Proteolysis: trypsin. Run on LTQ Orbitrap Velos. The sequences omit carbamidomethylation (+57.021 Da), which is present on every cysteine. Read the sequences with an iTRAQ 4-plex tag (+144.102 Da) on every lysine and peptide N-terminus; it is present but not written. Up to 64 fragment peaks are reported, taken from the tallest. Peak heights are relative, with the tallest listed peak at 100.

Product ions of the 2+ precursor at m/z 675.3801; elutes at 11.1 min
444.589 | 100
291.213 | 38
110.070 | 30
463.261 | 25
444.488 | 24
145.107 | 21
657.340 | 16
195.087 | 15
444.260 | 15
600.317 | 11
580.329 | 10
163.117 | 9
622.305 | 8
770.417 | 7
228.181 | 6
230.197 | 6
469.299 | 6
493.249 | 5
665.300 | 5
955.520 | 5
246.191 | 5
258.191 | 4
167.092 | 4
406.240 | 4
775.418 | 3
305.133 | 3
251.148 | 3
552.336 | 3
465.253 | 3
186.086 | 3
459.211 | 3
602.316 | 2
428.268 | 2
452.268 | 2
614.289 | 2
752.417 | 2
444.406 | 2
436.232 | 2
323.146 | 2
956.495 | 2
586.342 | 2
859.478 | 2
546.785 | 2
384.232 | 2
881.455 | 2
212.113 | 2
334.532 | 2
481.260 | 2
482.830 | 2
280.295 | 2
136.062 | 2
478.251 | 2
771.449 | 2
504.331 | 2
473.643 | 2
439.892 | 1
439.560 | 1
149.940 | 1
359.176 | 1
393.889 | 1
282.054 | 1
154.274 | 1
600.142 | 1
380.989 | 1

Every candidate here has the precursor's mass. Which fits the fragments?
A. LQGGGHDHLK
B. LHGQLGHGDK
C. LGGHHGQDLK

B. Ion matches (b and y): 3 for A, 11 for B and 3 for C.

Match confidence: high
Ion assignments: 110.070 (immonium H); 145.107 (whole tag); 230.197 (a_1); 258.191 (b_1); 291.213 (y_1); 323.146 (int(HGQ)); 406.240 (y_2); 436.232 (int(HGQL)); 452.268 (b_3); 463.261 (y_3); 478.251 (y_8(2+)); 546.785 (y_9(2+)); 552.336 (a_4); 580.329 (b_4); 600.317 (y_4); 657.340 (y_5); 752.417 (y_6-H2O); 770.417 (y_6); 881.455 (y_7-NH3)